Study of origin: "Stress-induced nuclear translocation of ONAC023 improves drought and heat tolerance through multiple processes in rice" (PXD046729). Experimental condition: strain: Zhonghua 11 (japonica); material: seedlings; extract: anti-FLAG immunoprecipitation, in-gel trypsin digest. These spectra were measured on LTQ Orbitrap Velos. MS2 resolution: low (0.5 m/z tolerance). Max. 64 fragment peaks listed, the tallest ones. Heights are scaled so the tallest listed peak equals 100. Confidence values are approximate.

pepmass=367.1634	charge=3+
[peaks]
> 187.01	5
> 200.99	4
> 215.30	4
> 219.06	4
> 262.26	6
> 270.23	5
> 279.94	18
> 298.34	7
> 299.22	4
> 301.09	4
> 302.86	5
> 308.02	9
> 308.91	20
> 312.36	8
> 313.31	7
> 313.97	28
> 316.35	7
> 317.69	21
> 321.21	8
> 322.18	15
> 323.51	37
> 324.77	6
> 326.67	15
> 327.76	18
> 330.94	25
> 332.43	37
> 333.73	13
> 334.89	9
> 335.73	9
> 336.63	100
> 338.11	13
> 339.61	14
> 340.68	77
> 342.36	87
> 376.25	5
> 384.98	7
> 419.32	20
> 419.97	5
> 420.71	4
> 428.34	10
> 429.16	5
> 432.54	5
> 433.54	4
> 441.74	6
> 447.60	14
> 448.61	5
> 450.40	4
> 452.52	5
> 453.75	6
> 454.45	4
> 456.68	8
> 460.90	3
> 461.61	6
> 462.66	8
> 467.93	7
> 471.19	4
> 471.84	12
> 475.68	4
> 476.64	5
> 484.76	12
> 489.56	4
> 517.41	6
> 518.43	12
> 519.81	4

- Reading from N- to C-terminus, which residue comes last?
  K (lysine).

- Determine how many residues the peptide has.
  Length: 9 residues.

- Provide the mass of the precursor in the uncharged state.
  Computed: 1098.468 Da. Method: (m/z − 1.00728) × 3.

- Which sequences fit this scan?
  C(cam)T(ph)KLADSPK
Chance of being right: 85%
Other possibilities: none close

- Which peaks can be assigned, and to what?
  327.76: b5++, 336.63: b6-H3PO4++

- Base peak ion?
  m/z 336.63 is labelled b6-H3PO4++, which refers to the first 6 residues (CTKLAD), charge 2+ after loss of phosphoric acid.